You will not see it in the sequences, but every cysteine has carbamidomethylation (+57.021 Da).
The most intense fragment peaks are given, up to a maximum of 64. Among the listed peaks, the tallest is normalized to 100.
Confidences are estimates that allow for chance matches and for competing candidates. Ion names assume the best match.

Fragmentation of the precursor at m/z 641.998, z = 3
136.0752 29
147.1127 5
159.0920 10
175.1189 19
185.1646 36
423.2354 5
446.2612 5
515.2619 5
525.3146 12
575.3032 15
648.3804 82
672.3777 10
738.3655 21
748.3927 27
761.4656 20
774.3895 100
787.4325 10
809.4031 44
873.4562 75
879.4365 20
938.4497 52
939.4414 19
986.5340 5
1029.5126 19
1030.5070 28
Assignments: y(1) 147.1127; y(4) 446.2612; y(5) 575.3032; y(6) 738.3655; y(7) 809.4031; y(8) 938.4497; b(7) 774.3895; b(8) 873.4562; b(9) 986.5340; Y immonium 136.0752
Shortlist:
1. FRQGLGDVIEAYEEVAK, 0.99
Modifications: none | Molecular formula: C86H134N22O28 | Explained intensity: 52% | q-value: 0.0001 | Organism: Pseudomonas putida | Measured neutral mass: 1922.972 Da | Residues whose order the peaks leave open: F1-D7, E14-A16

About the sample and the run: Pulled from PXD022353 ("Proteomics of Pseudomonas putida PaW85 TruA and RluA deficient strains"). The origin of the sample is Pseudomonas putida KT2440. Sample details: strain: PaW85 (KT2440 isogenic); material: whole cells; genotype: truA deletion; medium: M9 glucose + casamino acids; time: mid-log phase. The protein sample was treated with trypsin for digestion. Measured on LTQ Orbitrap XL.